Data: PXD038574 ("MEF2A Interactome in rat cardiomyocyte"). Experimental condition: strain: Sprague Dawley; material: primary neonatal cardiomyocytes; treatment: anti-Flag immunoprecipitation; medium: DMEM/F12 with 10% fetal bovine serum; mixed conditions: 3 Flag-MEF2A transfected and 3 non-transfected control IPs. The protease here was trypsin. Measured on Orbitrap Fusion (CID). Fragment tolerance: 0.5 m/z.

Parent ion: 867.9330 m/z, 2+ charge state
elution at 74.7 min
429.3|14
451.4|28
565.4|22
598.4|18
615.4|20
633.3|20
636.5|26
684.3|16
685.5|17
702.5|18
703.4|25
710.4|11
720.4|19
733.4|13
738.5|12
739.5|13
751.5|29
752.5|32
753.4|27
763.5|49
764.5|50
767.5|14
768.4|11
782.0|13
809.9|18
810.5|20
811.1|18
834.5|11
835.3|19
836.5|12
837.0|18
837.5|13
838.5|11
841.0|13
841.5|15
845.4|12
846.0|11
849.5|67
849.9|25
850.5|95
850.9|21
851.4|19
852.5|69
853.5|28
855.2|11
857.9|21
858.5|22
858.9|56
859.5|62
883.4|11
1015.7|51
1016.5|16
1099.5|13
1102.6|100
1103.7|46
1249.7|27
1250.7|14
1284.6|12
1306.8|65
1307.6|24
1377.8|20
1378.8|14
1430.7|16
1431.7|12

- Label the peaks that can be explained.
  451.4 (y1+), 565.4 (y2+), 636.5 (y3+), 751.5 (y4+), 852.5 (y5+), 1015.7 (y6+), 1102.6 (y7+), 1249.7 (y8+), 1306.8 (y9+), 1377.8 (y10+), 429.3 (b5+), 633.3 (b7+), 720.4 (b8+), 883.4 (b9+), 1099.5 (b11+), 1284.6 (b13+), 834.5 (y5-H2O+), 615.4 (b7-H2O+), 702.5 (b8-H2O+), 703.4 (b8-NH3+), 858.9 (p-H2O++), 853.5 (y5+ M+1), 1016.5 (y6+ M+1), 1103.7 (y7+ M+1), 1250.7 (y8+ M+1), 1307.6 (y9+ M+1), 1378.8 (y10+ M+1)

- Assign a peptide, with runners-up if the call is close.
  TGQAAGFSYTDANK[iTRAQ8plex]
Chance of being right: 99%

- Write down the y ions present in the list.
  y1, y2, y3, y4, y5, y6, y7, y8, y9 and y10.